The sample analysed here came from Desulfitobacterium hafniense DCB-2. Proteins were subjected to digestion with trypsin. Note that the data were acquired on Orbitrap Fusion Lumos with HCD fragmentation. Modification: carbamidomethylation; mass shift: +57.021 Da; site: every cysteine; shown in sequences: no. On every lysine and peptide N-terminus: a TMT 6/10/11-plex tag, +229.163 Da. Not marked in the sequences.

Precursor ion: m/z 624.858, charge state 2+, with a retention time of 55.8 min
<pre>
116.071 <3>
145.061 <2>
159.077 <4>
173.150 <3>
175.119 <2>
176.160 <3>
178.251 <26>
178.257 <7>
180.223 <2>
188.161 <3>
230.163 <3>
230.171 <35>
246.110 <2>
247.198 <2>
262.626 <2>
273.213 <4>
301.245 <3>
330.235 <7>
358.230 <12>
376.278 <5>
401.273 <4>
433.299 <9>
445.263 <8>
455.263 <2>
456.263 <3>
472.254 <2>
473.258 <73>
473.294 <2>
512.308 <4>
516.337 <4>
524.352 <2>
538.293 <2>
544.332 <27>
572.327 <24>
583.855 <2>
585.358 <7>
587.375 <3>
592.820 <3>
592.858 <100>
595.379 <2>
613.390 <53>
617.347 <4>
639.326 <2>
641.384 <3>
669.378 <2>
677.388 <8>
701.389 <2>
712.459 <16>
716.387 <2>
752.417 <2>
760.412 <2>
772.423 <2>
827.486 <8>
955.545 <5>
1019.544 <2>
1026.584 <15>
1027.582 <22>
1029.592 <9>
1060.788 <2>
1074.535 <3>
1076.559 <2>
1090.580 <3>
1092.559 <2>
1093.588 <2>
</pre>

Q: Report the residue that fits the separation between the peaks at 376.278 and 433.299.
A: The two peaks differ by 57.021; this matches glycine (G), residue mass 57.021.

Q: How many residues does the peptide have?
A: Length: 7 residues.

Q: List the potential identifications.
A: QDVPM(ox)GK
ID confidence: confident, 98%

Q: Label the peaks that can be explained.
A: 230.171 tag ion | 330.235 a1 | 358.230 b1 | 376.278 y1 | 433.299 y2 | 445.263 a2 | 473.258 b2 | 516.337 y3-CH4SO | 544.332 a3 | 572.327 b3 | 592.858 precursor-CH4SO^2+ | 613.390 y4-CH4SO | 641.384 a4 | 669.378 b4 | 677.388 y4 | 712.459 y5-CH4SO | 752.417 b5-CH4SO | 827.486 y6-CH4SO

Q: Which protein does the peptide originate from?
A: Transcriptional regulator, TetR family (Dhaf_3295, B8G2G3), residues 151 to 157.

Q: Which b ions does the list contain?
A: b1, b2, b3 and b4.

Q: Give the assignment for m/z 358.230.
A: It is b1 at m/z 358.230: the first residue (Q), charge 1+.

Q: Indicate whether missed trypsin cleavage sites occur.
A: Zero.